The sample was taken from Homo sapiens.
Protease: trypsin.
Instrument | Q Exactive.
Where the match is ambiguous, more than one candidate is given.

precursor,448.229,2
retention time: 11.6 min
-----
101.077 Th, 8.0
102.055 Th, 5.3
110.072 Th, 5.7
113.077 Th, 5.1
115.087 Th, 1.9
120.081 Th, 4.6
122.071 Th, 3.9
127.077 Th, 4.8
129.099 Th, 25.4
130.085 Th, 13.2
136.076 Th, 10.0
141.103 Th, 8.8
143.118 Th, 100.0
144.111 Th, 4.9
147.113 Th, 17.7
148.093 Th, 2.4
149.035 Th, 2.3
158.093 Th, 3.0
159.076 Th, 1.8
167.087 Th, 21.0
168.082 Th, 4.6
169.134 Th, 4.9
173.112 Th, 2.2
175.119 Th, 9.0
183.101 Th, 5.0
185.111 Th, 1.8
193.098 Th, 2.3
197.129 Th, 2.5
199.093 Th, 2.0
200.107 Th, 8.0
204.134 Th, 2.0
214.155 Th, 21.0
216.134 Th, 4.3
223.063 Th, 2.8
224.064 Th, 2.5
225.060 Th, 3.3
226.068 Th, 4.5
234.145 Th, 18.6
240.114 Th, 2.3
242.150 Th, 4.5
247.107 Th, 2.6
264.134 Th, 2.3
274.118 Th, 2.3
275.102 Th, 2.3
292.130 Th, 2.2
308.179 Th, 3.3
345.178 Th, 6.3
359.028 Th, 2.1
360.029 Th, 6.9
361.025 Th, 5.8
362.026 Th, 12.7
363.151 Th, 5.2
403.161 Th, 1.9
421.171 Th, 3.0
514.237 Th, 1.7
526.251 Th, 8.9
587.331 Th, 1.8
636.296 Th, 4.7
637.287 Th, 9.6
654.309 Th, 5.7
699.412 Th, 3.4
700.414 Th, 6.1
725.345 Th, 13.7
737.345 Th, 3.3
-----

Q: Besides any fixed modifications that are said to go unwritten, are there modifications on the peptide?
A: Yes, the peptide bears carbamidomethylation on the N-terminus.

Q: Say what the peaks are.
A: [(147.113, "y1 +K"), (234.145, "y2 +S"), (526.251, "y4 +YE"), (654.309, "y5 +Q"), (725.345, "y6 +A"), (242.150, "b2 +[+57.0215]-LA"), (130.085, "y1-NH3"), (216.134, "y2-H2O"), (345.178, "y3-H2O"), (636.296, "y5-H2O"), (637.287, "y5-NH3"), (143.118, "a1"), (214.155, "a2"), (264.134, "internal-QY-CO"), (292.130, "internal-QY"), (403.161, "internal-QYE-H2O"), (421.171, "internal-QYE"), (102.055, "Imm-E"), (136.076, "Imm-Y")]

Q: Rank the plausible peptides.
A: [+57.0215]-LAQYESK
Conf.: 85%
Competing matches: n/a

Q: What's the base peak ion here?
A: m/z 143.118 corresponds to a1, i.e. the first residue (L), charge 1+, minus CO.